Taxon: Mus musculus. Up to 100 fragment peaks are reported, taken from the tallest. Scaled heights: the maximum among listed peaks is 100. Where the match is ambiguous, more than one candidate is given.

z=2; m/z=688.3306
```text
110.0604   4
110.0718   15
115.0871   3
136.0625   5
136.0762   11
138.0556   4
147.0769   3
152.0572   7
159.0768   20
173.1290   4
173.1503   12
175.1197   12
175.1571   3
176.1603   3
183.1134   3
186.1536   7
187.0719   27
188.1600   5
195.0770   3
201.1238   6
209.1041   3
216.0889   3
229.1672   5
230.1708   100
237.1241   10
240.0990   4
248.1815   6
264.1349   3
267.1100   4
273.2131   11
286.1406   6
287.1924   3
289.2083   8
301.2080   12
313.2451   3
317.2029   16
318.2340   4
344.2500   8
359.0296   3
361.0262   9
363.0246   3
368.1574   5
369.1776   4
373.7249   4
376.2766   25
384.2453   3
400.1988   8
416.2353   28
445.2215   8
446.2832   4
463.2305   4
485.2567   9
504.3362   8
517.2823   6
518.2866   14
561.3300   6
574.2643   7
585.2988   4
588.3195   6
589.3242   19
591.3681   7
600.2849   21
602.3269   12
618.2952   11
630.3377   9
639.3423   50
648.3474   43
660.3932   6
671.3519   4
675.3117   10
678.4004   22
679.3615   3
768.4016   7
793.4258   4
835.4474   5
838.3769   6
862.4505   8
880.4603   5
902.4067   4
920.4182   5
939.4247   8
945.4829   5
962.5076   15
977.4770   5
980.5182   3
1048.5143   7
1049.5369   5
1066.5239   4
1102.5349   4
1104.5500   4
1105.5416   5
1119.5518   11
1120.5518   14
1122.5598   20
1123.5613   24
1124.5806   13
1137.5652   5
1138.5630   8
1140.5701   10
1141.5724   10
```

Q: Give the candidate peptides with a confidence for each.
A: {"(+229.16)-ADS(+79.97)DSSQK(+229.16)": "95%"}

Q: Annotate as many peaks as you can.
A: 376.2766 y1, 504.3362 y2, 591.3681 y3, 678.4004 y4, 793.4258 y5, 301.2080 b1, 416.2353 b2, 660.3932 y4-H2O, 862.4505 y6-H3PO4, 977.4770 y7-H3PO4, 485.2567 b3-H3PO4, 600.2849 b4-H3PO4, 902.4067 b7-H3PO4, 273.2131 a1, 639.3423 prec-H3PO4++, 230.1708 cleaved tag

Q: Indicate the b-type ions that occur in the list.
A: b1 and b2.

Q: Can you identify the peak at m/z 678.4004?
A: Ion y4 is the peak at m/z 678.4004: the last 4 residues (SSQK), charge 1+.

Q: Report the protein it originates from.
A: Rho guanine nucleotide exchange factor 2 (Arhgef2, Q60875), residues 716 to 723.

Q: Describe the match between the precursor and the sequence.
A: Compared with the calculated m/z (688.3290), the error amounts to +2.4 ppm.